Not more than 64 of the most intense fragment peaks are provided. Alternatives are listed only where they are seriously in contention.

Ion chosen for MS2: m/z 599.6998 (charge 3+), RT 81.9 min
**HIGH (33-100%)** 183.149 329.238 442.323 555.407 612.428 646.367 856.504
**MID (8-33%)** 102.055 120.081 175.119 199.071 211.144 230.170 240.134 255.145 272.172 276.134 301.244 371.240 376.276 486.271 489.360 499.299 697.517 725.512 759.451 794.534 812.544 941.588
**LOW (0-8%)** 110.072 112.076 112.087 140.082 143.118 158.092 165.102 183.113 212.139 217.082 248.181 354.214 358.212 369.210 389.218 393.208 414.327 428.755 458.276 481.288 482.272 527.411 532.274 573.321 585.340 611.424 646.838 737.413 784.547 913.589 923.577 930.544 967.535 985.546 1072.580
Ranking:
* [TMT6plex]-VLLGLSEPIFQVPR [almost certain, 99%]
Mods: a TMT 6/10/11-plex tag on the N-terminus; Monoisotopic mass: 1796.0763 Da; Precursor error: +0.7 ppm; Protein match: Mitofusin-1 (Mfn1, Q811U4); Location: 544-557; Precursor neutral mass: 1796.078 Da; Order not fixed by the main ion series: none
Peaks accounted for:
102.055,Imm-E
112.087,Imm-R-NH3
120.081,Imm-F
158.092,y1-NH3
175.119,y1
183.149,int(PI-CO)
199.071,int(SE-H2O)
211.144,int(PI)
217.082,int(SE)
230.170,tag ion
255.145,y2-NH3
272.172,y2
276.134,int(FQ)
301.244,a1
329.238,b1
354.214,y3-NH3
358.212,int(PIF)
371.240,y3
389.218,int(IFQ)
414.327,a2
428.755,y7++
442.323,b2
481.288,y4-H2O
482.272,y4-NH3
486.271,int(PIFQ)
499.299,y4
527.411,a3
555.407,b3
585.340,int(PIFQV)
612.428,b4
646.367,y5
697.517,a5
725.512,b5
759.451,y6
784.547,a6
794.534,b6-H2O
812.544,b6
856.504,y7
913.589,a7
923.577,b7-H2O
941.588,b7
967.535,y8-H2O
985.546,y8
1072.580,y9

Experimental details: Sample species: Mus musculus. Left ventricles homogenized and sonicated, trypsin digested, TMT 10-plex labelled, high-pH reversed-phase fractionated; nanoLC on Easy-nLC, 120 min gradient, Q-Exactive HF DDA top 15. Protease used: trypsin. The spectra were recorded with HCD fragmentation.